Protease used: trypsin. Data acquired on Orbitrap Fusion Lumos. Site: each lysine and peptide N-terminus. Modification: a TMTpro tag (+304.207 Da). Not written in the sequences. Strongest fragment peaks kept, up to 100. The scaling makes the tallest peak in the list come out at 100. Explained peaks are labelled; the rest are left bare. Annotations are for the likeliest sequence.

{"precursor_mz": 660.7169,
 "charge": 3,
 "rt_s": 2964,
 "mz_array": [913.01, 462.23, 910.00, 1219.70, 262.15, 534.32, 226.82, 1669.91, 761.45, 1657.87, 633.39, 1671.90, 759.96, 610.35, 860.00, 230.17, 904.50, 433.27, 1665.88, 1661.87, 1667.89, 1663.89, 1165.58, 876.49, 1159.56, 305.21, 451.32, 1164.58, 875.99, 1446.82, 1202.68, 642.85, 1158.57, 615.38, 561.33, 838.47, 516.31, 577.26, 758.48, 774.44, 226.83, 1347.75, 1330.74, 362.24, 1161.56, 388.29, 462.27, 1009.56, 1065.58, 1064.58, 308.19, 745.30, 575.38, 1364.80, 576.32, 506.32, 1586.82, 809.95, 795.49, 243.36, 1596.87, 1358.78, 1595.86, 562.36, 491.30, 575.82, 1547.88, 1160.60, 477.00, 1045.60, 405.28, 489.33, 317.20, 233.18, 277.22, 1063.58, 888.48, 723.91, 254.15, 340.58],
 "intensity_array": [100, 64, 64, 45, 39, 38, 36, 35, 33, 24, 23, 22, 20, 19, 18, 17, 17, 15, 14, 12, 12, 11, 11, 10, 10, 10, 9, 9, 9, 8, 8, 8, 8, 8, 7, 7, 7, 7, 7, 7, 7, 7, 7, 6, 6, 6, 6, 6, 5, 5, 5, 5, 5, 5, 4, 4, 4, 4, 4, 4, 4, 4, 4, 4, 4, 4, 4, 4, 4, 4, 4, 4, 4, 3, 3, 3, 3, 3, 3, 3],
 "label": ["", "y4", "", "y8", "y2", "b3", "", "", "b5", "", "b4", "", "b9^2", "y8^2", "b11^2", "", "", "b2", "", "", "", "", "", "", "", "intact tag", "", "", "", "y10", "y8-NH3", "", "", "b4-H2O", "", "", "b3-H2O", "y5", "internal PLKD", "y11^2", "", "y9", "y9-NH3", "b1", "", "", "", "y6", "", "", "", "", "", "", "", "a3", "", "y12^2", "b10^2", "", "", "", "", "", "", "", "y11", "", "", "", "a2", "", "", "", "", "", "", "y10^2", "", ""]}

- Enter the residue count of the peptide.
  The peptide is 13 residues long.

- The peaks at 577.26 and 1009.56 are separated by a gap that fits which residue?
  Taking the difference yields 432.30, in agreement with lysine (K) with a TMTpro tag, residue mass 432.30.

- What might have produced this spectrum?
  GATVQPLKDAESR
Estimated probability: 0.99